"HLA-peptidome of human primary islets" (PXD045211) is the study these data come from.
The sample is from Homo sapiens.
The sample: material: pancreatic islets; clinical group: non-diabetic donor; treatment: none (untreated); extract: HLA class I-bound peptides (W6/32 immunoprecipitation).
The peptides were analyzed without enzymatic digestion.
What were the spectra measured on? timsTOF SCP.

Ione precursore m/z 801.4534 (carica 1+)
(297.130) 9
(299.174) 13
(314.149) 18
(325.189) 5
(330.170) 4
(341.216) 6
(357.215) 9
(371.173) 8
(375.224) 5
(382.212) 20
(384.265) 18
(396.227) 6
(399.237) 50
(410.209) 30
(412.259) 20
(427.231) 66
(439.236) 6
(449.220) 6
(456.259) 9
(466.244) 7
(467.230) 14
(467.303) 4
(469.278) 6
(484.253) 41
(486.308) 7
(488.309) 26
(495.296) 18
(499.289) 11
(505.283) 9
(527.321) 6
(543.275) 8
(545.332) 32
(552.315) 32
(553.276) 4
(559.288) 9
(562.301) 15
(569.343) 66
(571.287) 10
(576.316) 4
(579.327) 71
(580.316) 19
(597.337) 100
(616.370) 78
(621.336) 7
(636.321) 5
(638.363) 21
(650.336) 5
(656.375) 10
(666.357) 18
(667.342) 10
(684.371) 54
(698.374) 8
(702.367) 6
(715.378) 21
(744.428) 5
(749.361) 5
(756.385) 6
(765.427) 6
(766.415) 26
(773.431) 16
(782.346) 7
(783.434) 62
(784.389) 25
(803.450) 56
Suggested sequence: GQAGIGLSV
Match confidence: 95%
Competing matches: none close
Formula: C34H60N10O12 | Theoretical neutral mass: 800.4392 Da | Mass error: +8.6 ppm | Share of listed intensity explained: 64% | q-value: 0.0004 | Source protein: Solute carrier family 12 member 2 (SLC12A2, P55011) | Observed mass: 800.446 Da | Residues the ladder does not order: none
Fragment annotation: internal AGIG (299.174), b4 (314.149), internal GIGL (341.216), y4-H2O (357.215), y4 (375.224), a5 (399.237), b5-NH3 (410.209), b5 (427.231), a6 (456.259), b6-H2O (466.244), b6-NH3 (467.230), b6 (484.253), y5 (488.309), y6-H2O (527.321), y6 (545.332), a7 (569.343), b7-H2O (579.327), b7-NH3 (580.316), b7 (597.337), y7 (616.370), a8 (656.375), b8-H2O (666.357), b8-NH3 (667.342), b8 (684.371), y8 (744.428), prec-H2O (783.434)